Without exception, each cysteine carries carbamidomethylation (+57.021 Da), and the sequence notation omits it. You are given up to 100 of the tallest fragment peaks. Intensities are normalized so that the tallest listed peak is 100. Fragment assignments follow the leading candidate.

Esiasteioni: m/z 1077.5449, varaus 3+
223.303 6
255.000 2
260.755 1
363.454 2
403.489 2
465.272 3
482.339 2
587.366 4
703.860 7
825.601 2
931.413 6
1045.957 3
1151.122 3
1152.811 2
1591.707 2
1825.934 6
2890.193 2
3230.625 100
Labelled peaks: y4 (587.366); y7++ (465.272); y11++ (703.860); b7 (931.413); precursor (3230.625)
Top candidate: MWIRDNDLVLVAPWDFQSDRADIIWR [60%]
Observed mass: 3229.613 Da

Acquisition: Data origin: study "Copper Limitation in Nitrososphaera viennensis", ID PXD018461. In terms of species, the sample is from Nitrososphaera viennensis EN76. Sample details: strain: EN76; material: cells; treatment: copper limitation (TETA chelator); time: 13 days; extract: TRIzol protein extract. Protein digestion was performed with trypsin. Measurements were performed with Q Exactive Plus as the instrument. Processing: isotope clusters collapsed and converted to charge 1; other peaks left as measured.